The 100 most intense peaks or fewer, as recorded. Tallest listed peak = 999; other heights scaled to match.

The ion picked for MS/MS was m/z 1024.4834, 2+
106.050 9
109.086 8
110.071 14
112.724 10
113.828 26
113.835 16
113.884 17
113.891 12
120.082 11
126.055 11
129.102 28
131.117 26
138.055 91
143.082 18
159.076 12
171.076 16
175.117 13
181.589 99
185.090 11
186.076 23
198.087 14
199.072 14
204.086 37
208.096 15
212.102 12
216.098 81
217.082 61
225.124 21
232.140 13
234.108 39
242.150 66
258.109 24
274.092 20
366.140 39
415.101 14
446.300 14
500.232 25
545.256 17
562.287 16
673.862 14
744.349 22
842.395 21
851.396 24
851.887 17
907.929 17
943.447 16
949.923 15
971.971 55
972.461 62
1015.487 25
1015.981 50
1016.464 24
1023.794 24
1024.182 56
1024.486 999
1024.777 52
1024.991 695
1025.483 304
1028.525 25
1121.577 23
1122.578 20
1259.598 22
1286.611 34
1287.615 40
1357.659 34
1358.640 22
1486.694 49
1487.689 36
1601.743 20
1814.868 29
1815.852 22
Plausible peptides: {"LQEEMLQREEAENTLQS": "99%"}
Chemical formula: C83H138N24O34S
Monoisotopic mass: 2046.9528 Da
Explained intensity: 65%
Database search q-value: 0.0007
Species: Homo sapiens
Assignments:
106.05 y1
216.10 y2-H2O
217.08 y2-NH3
225.12 b2-NH3
234.11 y2
242.15 b2
258.11 internal QE
500.23 b4
545.26 y5-NH3
562.29 y5
744.35 b6
842.40 b14-H2O^2
851.40 b14^2
907.93 b15^2
971.97 b16^2
1015.49 precursor-H2O^2
1015.98 precursor-NH3^2
1024.49 precursor^2
1024.99 precursor^2+i
1028.53 b8
1286.61 b10
1287.62 b10+i
1357.66 b11
1486.69 b12
1487.69 b12+i
1814.87 b15

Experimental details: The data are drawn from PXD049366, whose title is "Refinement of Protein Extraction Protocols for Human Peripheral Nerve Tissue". The material is from Homo sapiens. Conditions of this sample: material: sural nerve tissue, fresh frozen; extract: RIPA buffer then 8 M urea, Bullet Blender; dose: 10000 µg tissue. Proteolytic enzyme: trypsin. The fragmentation method was HCD, and the measurements were made on Orbitrap Eclipse.